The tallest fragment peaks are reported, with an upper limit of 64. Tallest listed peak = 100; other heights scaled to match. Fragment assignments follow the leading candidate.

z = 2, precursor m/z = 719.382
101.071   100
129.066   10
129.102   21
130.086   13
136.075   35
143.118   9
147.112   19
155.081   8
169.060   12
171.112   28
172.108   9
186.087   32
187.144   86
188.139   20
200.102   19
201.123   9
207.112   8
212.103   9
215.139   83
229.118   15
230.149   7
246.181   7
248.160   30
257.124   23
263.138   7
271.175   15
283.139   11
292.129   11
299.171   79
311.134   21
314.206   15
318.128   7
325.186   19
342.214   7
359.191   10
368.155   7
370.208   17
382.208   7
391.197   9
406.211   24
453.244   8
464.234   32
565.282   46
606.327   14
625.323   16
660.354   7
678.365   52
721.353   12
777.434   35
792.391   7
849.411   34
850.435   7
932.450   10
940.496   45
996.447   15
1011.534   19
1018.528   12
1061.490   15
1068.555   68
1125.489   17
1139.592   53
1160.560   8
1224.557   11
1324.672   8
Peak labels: y1 +K 147.112; y2 +T 248.160; y4 +SE 464.234; y5 +T 565.282; y6 +L 678.365; y7 +V 777.434; y8 +Y 940.496; y9 +A 1011.534; y10 +G 1068.555; y11 +A 1139.592; y13 +GQ 1324.672; b2 +LG 171.112; b3 +Q 299.171; b4 +A 370.208; y1-H2O 129.102; y1-NH3 130.086; y2-H2O 230.149; y3-H2O 359.191; y6-H2O 660.354; y12-H2O++ 625.323; a2 143.118; a3 271.175; a4 342.214; int. AG 129.066; int. QA-CO 172.108; int. GQ 186.087; int. QA 200.102; int. GQA 257.124; int. YV 263.138; int. GAY 292.129; int. TSE 318.128; int. GAYV 391.197; immonium Q 101.071; immonium Y 136.075
Candidates, best first:
  LGQAGAYVLTSETK, firm
PTMs: none
Monoisotopic mass: 1436.7511 Da
Explained intensity: 63%
Backbone bonds with an ion: 12 of 13
Neutral mass: 1436.749 Da
Likely also present: TLVEM[Oxidation]GADSIC[Carbamidomethyl]VK, 2+, precursor 719.85. Ions: b2 215.139; y2 246.181; b3 314.206; y3 406.211; y5 606.327; y6 721.353; y7 792.391; y8 849.411; y9 996.447; y10 1125.489; y11 1224.557

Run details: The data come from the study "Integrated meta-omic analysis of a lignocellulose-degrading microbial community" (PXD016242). The sample: organism: SEM1b microbial consortium (Ruminiclostridium thermocellum, Coprothermobacter proteolyticus, Methanothermobacter thermautotrophicus and others); material: cells from culture; medium: spruce cellulose medium; time: 18 h. Protease: trypsin. The measurements used Q Exactive as the mass spectrometer and HCD for fragmentation.